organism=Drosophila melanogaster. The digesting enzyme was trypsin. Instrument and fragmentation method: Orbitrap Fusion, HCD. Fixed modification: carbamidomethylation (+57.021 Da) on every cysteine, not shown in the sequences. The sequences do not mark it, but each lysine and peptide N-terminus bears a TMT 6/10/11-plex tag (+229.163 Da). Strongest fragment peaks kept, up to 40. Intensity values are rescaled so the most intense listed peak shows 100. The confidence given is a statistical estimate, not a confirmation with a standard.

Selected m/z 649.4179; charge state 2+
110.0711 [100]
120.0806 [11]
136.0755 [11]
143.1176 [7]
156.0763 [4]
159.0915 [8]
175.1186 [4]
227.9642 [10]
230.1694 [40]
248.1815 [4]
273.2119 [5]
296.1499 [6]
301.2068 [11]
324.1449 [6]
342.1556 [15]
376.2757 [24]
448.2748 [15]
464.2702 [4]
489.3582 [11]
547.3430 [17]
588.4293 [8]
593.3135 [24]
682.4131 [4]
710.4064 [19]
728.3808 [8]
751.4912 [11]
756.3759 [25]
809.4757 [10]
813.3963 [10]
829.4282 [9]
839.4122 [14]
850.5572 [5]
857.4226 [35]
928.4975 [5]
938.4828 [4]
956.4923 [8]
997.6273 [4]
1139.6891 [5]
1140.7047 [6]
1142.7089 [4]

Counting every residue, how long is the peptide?
Residue count: 7.

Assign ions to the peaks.
Imm-F at 120.0806, Imm-Y at 136.0755, whole tag at 230.1694, a1 at 273.2119, b1 at 301.2068, y1 at 376.2757, b2 at 448.2748, y2 at 489.3582, b3 at 547.3430, y3 at 588.4293, a4 at 682.4131, b4 at 710.4064, y4 at 751.4912, b5 at 809.4757, y5 at 850.5572, y6 at 997.6273

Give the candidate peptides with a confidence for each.
AFVYVLK
Chance of being right: 99%
Lower-ranked matches: none

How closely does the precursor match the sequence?
Referenced to the computed m/z of 649.4178, the error is +0.1 ppm.

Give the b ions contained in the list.
b1, b2, b3, b4 and b5.

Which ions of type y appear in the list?
y1, y2, y3, y4, y5 and y6.

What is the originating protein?
MMS19 nucleotide excision repair protein (Mms19, Q95U54), residues 818 to 824.